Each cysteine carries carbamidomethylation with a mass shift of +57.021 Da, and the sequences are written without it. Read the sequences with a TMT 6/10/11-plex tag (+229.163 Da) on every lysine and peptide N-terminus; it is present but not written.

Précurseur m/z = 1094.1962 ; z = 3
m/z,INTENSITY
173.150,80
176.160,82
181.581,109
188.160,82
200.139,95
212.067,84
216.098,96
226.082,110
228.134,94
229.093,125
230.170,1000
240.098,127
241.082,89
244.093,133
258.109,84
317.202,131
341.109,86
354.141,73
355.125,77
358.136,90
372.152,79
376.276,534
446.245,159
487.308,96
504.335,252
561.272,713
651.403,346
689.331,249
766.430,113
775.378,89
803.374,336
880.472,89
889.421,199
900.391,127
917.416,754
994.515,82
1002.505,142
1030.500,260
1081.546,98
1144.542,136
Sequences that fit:
1) SEDQNNINNEQENILNTSNNDFQK: near certain, 99%
Mods: only the fixed ones; Chemical formula: C129[13C]8H216N38[15N]2O53; Calculated mass: 3279.5646 Da; Precursor mass error: +0.7 ppm; Intensity explained: 90%; Species: Plasmodium falciparum; Neutral mass: 3279.567 Da; Order taken from the database: N9-T17
Labelled peaks: 200.14 int(NI-CO); 216.10 int(NT); 228.13 int(NI); 229.09 int(NN); 230.17 intact tag; 240.10 int(EQ-H2O); 244.09 int(DQ); 258.11 int(EQ); 317.20 b1; 354.14 int(NEQ-H2O); 358.14 int(DQN); 372.15 int(NEQ); 376.28 y1; 446.25 b2; 487.31 y2-NH3; 504.34 y2; 561.27 b3; 651.40 y3; 689.33 b4; 766.43 y4; 775.38 a5; 803.37 b5; 880.47 y5; 889.42 a6; 900.39 b6-NH3; 917.42 b6; 994.52 y6; 1002.51 a7; 1030.50 b7; 1081.55 y7; 1144.54 b8

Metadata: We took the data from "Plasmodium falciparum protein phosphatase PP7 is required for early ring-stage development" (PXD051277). The origin of the sample is Plasmodium falciparum 3D7. Conditions of this sample: strain: 3D7 DiCre PP7-HA:loxP; material: schizonts (saponin-lysed parasite pellet); medium: RPMI 1640 with Albumax II in human erythrocytes; extract: SMOAC phosphopeptide enrichment, basic reversed-phase fractionation; tmt channels: vehicle (DMSO) vs rapamycin-induced PP7 disruption, 5 each; fraction: fraction 4. enzyme=trypsin. For these measurements the instrument was Orbitrap Eclipse and fragmentation was done by HCD.